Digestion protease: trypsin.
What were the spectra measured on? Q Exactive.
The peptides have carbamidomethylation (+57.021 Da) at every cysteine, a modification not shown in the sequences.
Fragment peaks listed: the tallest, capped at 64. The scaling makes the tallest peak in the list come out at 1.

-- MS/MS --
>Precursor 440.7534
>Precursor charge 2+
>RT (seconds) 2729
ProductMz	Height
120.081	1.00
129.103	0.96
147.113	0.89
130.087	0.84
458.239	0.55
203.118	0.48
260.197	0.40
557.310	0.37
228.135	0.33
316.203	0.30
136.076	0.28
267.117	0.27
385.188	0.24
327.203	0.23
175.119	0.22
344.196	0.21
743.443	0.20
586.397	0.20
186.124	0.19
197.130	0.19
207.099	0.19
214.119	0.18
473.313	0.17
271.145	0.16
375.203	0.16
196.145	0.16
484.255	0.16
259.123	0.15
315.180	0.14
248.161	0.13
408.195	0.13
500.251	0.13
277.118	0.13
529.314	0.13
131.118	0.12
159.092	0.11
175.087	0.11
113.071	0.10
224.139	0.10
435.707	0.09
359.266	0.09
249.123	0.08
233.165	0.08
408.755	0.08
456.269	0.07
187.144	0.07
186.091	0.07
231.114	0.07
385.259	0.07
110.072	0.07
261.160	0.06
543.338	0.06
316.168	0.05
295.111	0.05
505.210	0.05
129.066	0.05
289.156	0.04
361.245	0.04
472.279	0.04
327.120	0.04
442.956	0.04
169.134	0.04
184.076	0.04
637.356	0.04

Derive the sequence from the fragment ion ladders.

The precursor's neutral mass is 879.492 Da, given m/z 440.7534 and charge 2+.

y series, C-terminal end first, starting from the mass of water plus a proton (19.018):
y1 147.113: +128.095 = K
y2 260.197: +113.084 = L/I
y3 359.266: +99.069 = V
y4 473.313: +114.047 = N
y5 586.397: +113.084 = L/I
What is left from the last y ion to MH+: 294.10 = a gap consistent with F + M(+15.99), or M + Y

From a start of one proton (1.007), the b ions read from the N-terminal end:
b2 295.111: +294.104 = a gap consistent with F + M(+15.99), or M + Y
b3 408.195: +113.084 = L/I

So far the sequence reads [gap 294.104]LNVLK, with masses in place of the unread parts. Any L could be I.

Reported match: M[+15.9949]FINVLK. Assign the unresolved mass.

M[+15.9949]F weighs 294.104, for the gap of 294.104.
Its calculated mass is 879.489 Da, and the precursor gives 879.492.

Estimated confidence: 99%
Fragment ions: imm(F) (120.081), y1-H2O+ (129.103), y1-NH3+ (130.087), y1+ (147.113), b2-CH4SO+ (231.114), y2+ (260.197), a2+ (267.117), b2+ (295.111), internal INV (327.203), b3-CH4SO+ (344.196), y3+ (359.266), internal FIN (375.203), b3+ (408.195), precursor-CH4SO++ (408.755), b4-CH4SO+ (458.239), y4+ (473.313), b4-NH3+ (505.210), b5-CH4SO+ (557.310), y5+ (586.397)